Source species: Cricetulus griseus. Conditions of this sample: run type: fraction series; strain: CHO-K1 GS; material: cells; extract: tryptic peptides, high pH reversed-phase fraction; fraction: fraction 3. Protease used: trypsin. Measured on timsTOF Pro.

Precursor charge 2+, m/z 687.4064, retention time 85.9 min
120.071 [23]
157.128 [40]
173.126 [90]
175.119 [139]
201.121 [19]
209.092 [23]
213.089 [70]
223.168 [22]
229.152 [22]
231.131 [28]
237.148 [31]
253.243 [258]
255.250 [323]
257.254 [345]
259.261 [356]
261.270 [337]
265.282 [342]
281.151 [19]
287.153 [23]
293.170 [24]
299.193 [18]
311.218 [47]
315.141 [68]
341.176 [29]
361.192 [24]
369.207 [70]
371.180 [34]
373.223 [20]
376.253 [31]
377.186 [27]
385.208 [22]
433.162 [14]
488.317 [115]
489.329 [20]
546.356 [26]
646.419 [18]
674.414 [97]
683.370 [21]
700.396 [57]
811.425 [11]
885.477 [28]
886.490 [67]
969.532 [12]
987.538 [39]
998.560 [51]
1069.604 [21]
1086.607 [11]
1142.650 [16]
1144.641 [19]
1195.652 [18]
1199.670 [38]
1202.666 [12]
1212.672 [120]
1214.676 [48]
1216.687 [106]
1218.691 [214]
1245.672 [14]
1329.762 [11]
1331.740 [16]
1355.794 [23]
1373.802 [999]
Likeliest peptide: [TMTpro]-ALGQPDTVLR (0.90)
Mods: a TMTpro tag on the N-terminus
Calculated monoisotopic mass: 1372.7999 Da
Precursor error: -1.2 ppm
Matched intensity: 34%
Species: Cricetulus griseus
What each peak is:
- y1, 175.119
- y5-H2O++, 293.170
- b1, 376.253
- y4, 488.317
- b2, 489.329
- b3, 546.356
- a4, 646.419
- b4, 674.414
- y6-NH3, 683.370
- y6, 700.396
- y7-NH3, 811.425
- y8, 885.477
- b6, 886.490
- b7-H2O, 969.532
- b7, 987.538
- y9, 998.560
- b8, 1086.607
- parent, 1373.802